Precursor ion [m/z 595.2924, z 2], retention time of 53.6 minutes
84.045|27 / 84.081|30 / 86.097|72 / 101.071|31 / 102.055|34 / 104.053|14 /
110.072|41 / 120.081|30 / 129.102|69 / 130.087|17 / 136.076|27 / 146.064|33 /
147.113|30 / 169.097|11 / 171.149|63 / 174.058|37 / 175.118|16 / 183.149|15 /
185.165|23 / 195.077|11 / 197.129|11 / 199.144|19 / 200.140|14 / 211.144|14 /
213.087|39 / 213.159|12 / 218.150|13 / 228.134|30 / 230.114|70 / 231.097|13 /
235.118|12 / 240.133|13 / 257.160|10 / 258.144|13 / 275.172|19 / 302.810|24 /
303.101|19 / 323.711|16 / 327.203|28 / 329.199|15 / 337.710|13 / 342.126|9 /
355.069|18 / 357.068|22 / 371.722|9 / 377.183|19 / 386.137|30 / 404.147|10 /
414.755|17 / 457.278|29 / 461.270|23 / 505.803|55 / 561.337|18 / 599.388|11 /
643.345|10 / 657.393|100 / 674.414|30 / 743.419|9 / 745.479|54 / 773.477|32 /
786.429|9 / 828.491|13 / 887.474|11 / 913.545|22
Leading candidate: [Acetyl]-METEPVSVQK
ID confidence: near certain, 99%
Modifications: acetylation on the N-terminus | Matched intensity: 36% | Backbone bonds with an ion: 7 of 9 | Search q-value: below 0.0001 | Protein match: Protein PML (Pml, Q60953) | Taxon: Mus musculus | Residues whose order the peaks leave open: P5-V6, S7-V8
Assignments:
  657.39 y(6)
  129.10 y(1)-H2O
  174.06 b(1)
  102.06 immonium E
  146.06 a(1)
  101.07 immonium Q
  147.11 y(1)
  84.08 immonium K-NH3
  386.14 b(3)-H2O
  84.05 immonium E-H2O
  461.27 y(4)
  303.10 b(2)
  275.17 y(2)
  130.09 y(1)-NH3
  329.20 y(6)++
  104.05 immonium M
  258.14 y(2)-NH3
  887.47 y(8)
  404.15 b(3)
  257.16 y(2)-H2O
  786.43 y(7)
Likely interfering peptide: GLLRPHVPPAAITTLAR, charge 3, m/z 595.03; its peaks: y(1) 175.12, y(5) 561.34, y(6) 674.41, b(7) 773.48, y(9) 913.55

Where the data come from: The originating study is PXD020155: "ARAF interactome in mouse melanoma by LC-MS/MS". organism=Mus musculus. The sample: strain: NRAS-mutated mouse melanoma cells; material: cultured melanoma cells; medium: HAM F-12 with 10% fetal bovine serum; extract: anti-ARAF immunoprecipitation, on-bead tryptic digest. Digestion was done with trypsin. Acquisition details: instrument Q Exactive HF-X, fragmentation HCD.